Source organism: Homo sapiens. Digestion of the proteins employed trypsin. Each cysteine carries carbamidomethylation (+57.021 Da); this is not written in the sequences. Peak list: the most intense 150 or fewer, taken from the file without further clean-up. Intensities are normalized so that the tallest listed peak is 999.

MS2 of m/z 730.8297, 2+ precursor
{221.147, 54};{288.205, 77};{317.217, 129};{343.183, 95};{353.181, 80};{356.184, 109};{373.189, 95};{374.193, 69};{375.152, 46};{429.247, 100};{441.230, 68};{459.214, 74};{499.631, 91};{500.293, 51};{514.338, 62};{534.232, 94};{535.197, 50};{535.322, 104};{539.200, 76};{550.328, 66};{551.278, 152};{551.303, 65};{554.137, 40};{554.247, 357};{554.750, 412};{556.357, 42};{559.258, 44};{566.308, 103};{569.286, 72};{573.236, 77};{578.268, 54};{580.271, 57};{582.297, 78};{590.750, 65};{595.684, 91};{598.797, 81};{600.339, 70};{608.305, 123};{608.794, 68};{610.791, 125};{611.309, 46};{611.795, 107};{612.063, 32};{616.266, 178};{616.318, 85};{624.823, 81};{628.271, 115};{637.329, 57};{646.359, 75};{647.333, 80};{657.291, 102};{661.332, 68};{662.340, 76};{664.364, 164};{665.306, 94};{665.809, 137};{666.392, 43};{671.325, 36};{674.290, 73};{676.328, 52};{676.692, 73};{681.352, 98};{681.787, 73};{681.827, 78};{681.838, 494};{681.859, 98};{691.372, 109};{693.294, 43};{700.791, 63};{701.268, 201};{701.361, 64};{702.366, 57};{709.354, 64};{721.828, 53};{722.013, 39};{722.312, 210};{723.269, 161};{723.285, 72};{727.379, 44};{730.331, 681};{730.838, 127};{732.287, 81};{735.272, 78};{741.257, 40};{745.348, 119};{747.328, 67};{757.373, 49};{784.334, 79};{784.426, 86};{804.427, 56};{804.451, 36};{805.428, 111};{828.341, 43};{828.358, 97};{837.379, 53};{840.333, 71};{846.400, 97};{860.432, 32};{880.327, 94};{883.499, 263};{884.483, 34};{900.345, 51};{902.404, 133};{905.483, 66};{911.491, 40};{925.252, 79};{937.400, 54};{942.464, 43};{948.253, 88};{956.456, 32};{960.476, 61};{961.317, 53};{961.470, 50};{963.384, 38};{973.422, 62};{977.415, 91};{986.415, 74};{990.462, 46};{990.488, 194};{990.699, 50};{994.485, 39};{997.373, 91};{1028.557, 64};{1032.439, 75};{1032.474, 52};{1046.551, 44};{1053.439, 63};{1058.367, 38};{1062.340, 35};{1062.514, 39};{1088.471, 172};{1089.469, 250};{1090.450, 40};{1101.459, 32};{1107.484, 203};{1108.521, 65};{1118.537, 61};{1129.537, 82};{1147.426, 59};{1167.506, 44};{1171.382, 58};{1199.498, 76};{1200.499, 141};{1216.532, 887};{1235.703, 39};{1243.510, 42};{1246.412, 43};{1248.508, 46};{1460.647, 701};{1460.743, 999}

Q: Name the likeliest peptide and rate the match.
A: MLQGES(ph)AEAFVAK
Reliability: high

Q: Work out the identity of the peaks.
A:
m/z 1216.532: y11
m/z 1460.647: precursor
m/z 681.838: precursor-H3PO4^2
m/z 722.312: precursor-NH3^2
m/z 990.488: y10-H3PO4
m/z 1088.471: y10
m/z 664.364: y6
m/z 665.809: y12^2 isotope
m/z 902.404: y8
m/z 317.217: y3
m/z 628.271: b6-H3PO4
m/z 535.322: y5
m/z 828.358: b8-H3PO4
m/z 373.189: b3
m/z 665.306: y12^2
m/z 997.373: b9
m/z 616.318: y12-H3PO4^2
m/z 647.333: y6-NH3
m/z 1199.498: y11-NH3
m/z 646.359: y6-H2O
m/z 1118.537: y11-H3PO4
m/z 804.427: y8-H3PO4
m/z 721.828: precursor-H2O^2
m/z 559.258: b5
m/z 1243.510: b11

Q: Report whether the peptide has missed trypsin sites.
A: Missed cleavages: none.

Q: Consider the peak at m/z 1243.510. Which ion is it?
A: The signal at m/z 1243.510 corresponds to b11, namely the first 11 residues (MLQGESAEAFV), charge 1+.

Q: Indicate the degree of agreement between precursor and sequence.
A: A theoretical m/z of 730.8282 puts the error at +2.1 ppm.

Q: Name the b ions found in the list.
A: b3, b5, b9 and b11.